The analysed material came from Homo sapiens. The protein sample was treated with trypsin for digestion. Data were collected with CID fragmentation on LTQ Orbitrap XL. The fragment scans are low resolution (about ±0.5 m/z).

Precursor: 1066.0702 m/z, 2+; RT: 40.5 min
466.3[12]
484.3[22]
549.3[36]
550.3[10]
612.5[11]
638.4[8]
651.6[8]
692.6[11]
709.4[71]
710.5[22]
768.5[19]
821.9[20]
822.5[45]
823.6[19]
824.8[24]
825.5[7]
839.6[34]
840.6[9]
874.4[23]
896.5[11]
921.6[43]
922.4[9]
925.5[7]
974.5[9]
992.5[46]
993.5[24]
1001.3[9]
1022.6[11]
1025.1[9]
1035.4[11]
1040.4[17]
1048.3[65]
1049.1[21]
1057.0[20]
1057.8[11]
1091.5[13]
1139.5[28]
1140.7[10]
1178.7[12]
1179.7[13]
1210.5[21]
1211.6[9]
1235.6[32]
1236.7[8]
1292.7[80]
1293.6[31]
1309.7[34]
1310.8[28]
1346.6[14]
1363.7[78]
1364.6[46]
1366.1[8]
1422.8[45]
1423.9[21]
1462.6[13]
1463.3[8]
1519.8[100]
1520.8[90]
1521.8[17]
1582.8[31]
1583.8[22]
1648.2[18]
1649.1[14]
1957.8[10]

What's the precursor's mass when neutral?
The expression (m/z − 1.00728) × 2 evaluates to 2130.126 Da.

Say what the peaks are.
549.3 → y4
709.4 → y5
822.5 → y6
921.6 → y7
992.5 → y8
1091.5 → y9
1178.7 → y10
1235.6 → y11
1292.7 → y12
1363.7 → y13
1462.6 → y14
1519.8 → y15
1648.2 → y16
824.8 → y16^2
874.4 → y17^2
484.3 → b5
612.5 → b6
768.5 → b8
839.6 → b9
896.5 → b10
1040.4 → b12
1139.5 → b13
1210.5 → b14
1309.7 → b15
1422.8 → b16
1582.8 → b17
466.3 → b5-18
651.6 → b7-18
925.5 → a11
974.5 → y8-18 or y19^2
1022.6 → b12-18 or y20^2
1057.0 → precursor-18^2
550.3 → y4 13C
710.5 → y5 13C
823.6 → y6 13C
840.6 → b9 13C
922.4 → y7 13C
993.5 → y8 13C
1140.7 → b13 13C
1211.6 → b14 13C
1236.7 → y11 13C
1293.6 → y12 13C
1310.8 → b15 13C
1364.6 → y13 13C
1423.9 → b16 13C
1520.8 → y15 13C
1583.8 → b17 13C
1649.1 → y16 13C

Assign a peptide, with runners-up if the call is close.
SPTVVKGVAGGSVAVLC(cam)PYNR - very high, 99%

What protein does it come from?
Polymeric immunoglobulin receptor (PIGR, P01833), residues 355 to 375.

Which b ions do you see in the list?
b5, b6, b8, b9, b10, b12, b13, b14, b15, b16 and b17.